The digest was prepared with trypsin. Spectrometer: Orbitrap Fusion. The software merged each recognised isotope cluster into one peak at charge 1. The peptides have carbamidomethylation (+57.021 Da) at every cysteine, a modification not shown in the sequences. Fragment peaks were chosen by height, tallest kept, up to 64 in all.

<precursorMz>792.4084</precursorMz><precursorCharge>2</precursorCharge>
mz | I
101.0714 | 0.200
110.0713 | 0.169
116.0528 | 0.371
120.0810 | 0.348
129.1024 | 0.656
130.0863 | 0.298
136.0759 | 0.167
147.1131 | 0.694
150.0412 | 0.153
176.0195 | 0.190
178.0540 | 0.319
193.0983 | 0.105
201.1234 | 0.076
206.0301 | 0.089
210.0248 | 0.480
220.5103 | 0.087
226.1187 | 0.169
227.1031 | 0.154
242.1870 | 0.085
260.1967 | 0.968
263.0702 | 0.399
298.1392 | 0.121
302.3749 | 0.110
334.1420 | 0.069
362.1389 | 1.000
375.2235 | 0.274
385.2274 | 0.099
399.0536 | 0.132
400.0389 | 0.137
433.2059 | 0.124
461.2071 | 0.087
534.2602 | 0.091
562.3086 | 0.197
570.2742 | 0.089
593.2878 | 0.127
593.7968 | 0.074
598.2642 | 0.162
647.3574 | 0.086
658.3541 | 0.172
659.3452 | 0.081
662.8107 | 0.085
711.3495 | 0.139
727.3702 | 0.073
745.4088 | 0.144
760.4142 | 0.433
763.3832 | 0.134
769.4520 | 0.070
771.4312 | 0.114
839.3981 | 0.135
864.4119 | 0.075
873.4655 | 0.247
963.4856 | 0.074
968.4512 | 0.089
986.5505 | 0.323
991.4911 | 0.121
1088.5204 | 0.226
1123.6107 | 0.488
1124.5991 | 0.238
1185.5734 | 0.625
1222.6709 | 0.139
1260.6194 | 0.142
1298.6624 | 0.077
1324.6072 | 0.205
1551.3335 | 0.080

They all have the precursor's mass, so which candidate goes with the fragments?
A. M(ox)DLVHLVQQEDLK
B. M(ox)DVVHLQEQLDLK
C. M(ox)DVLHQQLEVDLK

Choice B, M(ox)DVVHLQEQLDLK.

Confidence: 99%
Ion assignments: Q immonium (101.0714), H immonium (110.0713), y1-H2O (129.1024), y1-NH3 (130.0863), y1 (147.1131), y2-H2O (242.1870), y2 (260.1967), b2 (263.0702), b3-CH4SO (298.1392), a3 (334.1420), b3 (362.1389), y3 (375.2235), b4 (461.2071), y9^2+ (562.3086), a5 (570.2742), b5 (598.2642), b11^2+ (662.8107), b6 (711.3495), y6 (745.4088), parent-CH4SO^2+ (760.4142), y7 (873.4655), b8 (968.4512), y8 (986.5505), y9 (1123.6107), y10 (1222.6709), b11-CH4SO (1260.6194), b11 (1324.6072)